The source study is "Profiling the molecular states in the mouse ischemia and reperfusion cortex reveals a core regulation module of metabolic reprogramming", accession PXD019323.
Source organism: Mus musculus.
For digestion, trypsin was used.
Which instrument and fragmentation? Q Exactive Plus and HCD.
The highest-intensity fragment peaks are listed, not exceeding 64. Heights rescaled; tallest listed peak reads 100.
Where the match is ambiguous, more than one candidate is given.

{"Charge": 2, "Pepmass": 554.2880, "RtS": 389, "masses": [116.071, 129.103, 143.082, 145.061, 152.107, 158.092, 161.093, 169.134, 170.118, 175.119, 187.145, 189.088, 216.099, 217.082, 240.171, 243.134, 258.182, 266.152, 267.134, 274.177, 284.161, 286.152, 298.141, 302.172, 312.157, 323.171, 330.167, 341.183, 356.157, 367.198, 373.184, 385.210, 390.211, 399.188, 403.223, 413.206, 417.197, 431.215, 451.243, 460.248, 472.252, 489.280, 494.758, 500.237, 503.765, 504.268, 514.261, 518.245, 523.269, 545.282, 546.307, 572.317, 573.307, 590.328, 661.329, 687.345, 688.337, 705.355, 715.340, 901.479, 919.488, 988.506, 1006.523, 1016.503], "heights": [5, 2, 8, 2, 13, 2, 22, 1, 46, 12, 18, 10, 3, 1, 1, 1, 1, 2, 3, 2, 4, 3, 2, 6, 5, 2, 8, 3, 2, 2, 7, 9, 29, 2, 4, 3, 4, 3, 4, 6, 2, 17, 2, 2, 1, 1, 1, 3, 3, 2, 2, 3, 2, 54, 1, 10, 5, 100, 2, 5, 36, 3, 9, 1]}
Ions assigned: 158.092 is y1-NH3 | 161.093 is a2 | 175.119 is y1 | 189.088 is b2 | 216.099 is SQ internal | 217.082 is DT internal | 274.177 is SK[hydroxyisobutyryl]-CO internal | 284.161 is SK[hydroxyisobutyryl]-H2O internal | 286.152 is y2-NH3 | 302.172 is SK[hydroxyisobutyryl] internal | 330.167 is K[hydroxyisobutyryl]D internal | 373.184 is y3-NH3 | 385.210 is b3-H2O | 390.211 is y3 | 399.188 is SK[hydroxyisobutyryl]D-H2O internal | 403.223 is b3 | 413.206 is K[hydroxyisobutyryl]DT-H2O internal | 417.197 is SK[hydroxyisobutyryl]D internal | 431.215 is K[hydroxyisobutyryl]DT internal | 451.243 is y7-H2O²⁺ | 460.248 is y7²⁺ | 472.252 is y4-NH3 | 489.280 is y4 | 494.758 is y8-H2O²⁺ | 500.237 is b4-H2O | 503.765 is y8²⁺ | 504.268 is y8²⁺ isotope | 518.245 is b4 | 545.282 is parent-H2O²⁺ | 572.317 is y5-H2O | 573.307 is y5-NH3 | 590.328 is y5 | 687.345 is y6-H2O | 705.355 is y6 | 901.479 is y7-H2O | 919.488 is y7 | 988.506 is y8-H2O | 1006.523 is y8
Plausible peptides:
  TSK[hydroxyisobutyryl]DTVSQR | strong, 90%
PTMs: hydroxyisobutyrylation on K3
Monoisotopic mass: 1106.5568 Da
Share of listed intensity explained: 74%
Bonds covered: 7 of 8
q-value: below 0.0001
From protein: AP-2 complex subunit alpha-2 (Ap2a2, P17427)
Organism: Mus musculus
Precursor neutral mass: 1106.561 Da
Residues the ladder does not order: S7-Q8